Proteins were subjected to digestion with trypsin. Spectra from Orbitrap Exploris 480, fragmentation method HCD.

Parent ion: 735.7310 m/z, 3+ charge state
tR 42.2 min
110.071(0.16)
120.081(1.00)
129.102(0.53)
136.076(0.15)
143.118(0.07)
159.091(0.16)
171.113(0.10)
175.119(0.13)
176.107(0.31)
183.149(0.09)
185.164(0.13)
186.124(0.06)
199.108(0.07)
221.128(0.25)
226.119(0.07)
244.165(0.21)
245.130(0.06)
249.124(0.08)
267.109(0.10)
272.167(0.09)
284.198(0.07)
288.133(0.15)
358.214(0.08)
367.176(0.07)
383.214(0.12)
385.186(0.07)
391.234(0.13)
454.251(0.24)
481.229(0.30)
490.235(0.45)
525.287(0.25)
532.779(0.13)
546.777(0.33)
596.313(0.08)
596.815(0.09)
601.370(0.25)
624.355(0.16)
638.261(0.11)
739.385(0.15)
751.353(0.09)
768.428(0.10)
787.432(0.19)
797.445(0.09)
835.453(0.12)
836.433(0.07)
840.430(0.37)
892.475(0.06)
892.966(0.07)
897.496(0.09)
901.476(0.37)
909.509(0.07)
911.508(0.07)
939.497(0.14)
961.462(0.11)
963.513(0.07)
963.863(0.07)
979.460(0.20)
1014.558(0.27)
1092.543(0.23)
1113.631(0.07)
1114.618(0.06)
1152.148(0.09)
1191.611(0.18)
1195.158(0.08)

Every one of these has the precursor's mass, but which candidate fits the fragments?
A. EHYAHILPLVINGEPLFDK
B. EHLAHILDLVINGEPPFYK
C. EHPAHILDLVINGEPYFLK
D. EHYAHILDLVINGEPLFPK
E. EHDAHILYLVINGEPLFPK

EHYAHILDLVINGEPLFPK, option D.

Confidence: firm
Peak annotations:
* 110.07 = imm(H)
* 120.08 = imm(F)
* 129.10 = y1-H2O
* 136.08 = imm(Y)
* 244.17 = y2
* 245.13 = FP internal
* 267.11 = b2
* 358.21 = PLF internal
* 367.18 = b6-H2O++
* 391.23 = y3
* 481.23 = b8-H2O++
* 490.24 = b8++
* 546.78 = b9++
* 596.31 = b10++
* 596.82 = b10++ iso1
* 601.37 = y5
* 638.26 = b5
* 751.35 = b6
* 787.43 = y7
* 901.48 = y8
* 961.46 = b8-H2O
* 979.46 = b8
* 1014.56 = y9
* 1092.54 = b9
* 1113.63 = y10
* 1191.61 = b10